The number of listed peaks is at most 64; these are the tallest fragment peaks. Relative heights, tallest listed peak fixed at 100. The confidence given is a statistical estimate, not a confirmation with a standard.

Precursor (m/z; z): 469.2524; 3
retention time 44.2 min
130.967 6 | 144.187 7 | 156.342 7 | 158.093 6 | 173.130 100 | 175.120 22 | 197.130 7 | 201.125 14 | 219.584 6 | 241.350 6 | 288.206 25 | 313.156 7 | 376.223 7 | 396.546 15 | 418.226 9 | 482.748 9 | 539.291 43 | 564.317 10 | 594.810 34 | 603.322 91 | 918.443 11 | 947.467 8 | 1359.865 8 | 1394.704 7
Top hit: SLQLERDFELR
Chance of being right: 99%
Alternative assignments: none
Modifications: none; Calculated monoisotopic mass: 1404.7361 Da; Mass error: -0.5 ppm; Explained intensity: 80%; Backbone bonds with an ion: 7 of 10; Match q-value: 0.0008; Species: Trichoplusia ni; Order not fixed by the main ion series: S1-L2, R6-D7, F8-E9
Ions assigned: 158.09 [y1-NH3], 173.13 [a2], 175.12 [y1], 201.13 [b2], 288.21 [y2], 418.23 [y6 2+], 482.75 [y7 2+], 539.29 [y8 2+], 564.32 [y4], 594.81 [y9-NH3 2+], 603.32 [y9 2+], 947.47 [y7-NH3]

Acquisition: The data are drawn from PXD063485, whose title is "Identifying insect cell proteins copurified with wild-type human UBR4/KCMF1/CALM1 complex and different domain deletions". Sample: Trichoplusia ni. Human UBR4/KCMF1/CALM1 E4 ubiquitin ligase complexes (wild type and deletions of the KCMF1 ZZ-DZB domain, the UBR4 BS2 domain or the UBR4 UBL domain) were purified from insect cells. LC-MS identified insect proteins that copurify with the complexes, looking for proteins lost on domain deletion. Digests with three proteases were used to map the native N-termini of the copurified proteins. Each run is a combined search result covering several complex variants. Experimental condition: strain: High Five cells; material: purified recombinant human UBR4/KCMF1/CALM1 complex with copurified insect proteins; extract: HisTrap affinity and size-exclusion purification. Digestion protease: trypsin. Which instrument and fragmentation? Orbitrap Exploris 480 and HCD.